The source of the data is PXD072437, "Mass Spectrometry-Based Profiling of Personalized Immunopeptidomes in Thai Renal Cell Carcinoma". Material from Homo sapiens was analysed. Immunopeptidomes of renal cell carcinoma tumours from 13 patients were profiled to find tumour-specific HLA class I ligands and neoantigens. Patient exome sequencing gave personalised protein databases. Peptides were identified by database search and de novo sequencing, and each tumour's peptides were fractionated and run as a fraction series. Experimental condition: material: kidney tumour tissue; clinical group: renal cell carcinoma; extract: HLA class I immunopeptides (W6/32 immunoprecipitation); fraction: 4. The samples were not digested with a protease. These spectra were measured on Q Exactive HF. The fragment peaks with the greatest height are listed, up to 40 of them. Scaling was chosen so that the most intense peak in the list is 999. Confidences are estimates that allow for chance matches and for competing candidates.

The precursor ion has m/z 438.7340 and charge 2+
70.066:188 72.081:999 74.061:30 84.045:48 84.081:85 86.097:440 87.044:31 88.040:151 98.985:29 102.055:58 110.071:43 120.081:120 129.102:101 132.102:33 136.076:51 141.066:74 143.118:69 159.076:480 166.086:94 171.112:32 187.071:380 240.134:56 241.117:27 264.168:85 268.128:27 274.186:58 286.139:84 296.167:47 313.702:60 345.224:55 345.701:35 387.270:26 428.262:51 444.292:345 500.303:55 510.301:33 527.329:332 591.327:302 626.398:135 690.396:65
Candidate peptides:
1) DAVM[Oxidation]GLRV - secure, 99%
Modified residues: oxidation on M4 | Elemental formula: C36H65N11O12S | Bond coverage: 5 of 7 | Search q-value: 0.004 | Protein match: von Willebrand factor (VWF, P04275) | Position in protein: 2458-2465 | Neutral mass: 875.453 Da | Residues the ladder does not order: D1-A2, R7-V8
Peak annotations: 274.186: y2+ | 387.270: y3+ | 444.292: y4+ | 591.327: y5+ | 296.167: y5++ | 690.396: y6+ | 345.701: y6++ | 187.071: b2+ | 286.139: b3+ | 527.329: y5-CH4SO+ | 264.168: y5-CH4SO++ | 626.398: y6-CH4SO+ | 313.702: y6-CH4SO++ | 268.128: b3-H2O+ | 88.040: a1+ | 159.076: a2+ | 143.118: int AV-CO | 171.112: int AV | 72.081: imm(V) | 86.097: imm(L/I)